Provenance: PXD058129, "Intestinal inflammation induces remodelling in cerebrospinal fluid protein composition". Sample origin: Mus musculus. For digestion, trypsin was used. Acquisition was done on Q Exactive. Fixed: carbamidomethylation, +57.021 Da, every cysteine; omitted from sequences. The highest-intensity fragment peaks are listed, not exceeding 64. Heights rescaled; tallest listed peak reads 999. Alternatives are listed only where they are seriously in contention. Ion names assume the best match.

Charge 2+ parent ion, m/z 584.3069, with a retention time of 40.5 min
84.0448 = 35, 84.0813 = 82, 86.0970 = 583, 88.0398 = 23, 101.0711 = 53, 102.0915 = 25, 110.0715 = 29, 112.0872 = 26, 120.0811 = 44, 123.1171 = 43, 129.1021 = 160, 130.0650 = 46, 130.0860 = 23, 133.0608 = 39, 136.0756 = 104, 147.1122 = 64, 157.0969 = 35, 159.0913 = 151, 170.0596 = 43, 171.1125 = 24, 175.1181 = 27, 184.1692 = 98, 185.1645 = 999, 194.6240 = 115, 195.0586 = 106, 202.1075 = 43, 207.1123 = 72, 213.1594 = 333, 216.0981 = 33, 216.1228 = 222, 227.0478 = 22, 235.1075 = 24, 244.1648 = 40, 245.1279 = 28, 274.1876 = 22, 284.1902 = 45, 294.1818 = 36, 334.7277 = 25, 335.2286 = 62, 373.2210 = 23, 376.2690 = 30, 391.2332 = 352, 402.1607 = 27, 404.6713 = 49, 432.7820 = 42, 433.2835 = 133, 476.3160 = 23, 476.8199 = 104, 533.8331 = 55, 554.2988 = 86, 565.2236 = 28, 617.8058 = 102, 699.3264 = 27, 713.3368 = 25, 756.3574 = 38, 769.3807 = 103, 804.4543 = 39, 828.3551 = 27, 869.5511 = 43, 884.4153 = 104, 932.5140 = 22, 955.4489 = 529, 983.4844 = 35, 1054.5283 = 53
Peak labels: y1 +K 147.1122, y2 +F 294.1818, y3 +P 391.2332, y4 +Y 554.2988, y6 +SQ 769.3807, y7 +D 884.4153, y8 +A 955.4489, y9 +V 1054.5283, b2 +LV 213.1594, y1-H2O 129.1021, y1-NH3 130.0860, y3-H2O 373.2210, a2 185.1645, internal-VA 171.1125, internal-SQ 216.0981, internal-PF 245.1279, internal-ADSQ 402.1607, imm(Q-NH3) 84.0448, imm(K-NH3) 84.0813, imm(L/I) 86.0970, imm(D) 88.0398, imm(Q) 101.0711, imm(F) 120.0811, imm(Y) 136.0756
Assignment: LVADSQYPFK (secure)
PTMs: none
Formula: C55H82N12O16
Calculated mass: 1166.5972 Da
Explained intensity: 64%
Bond coverage: 8 of 9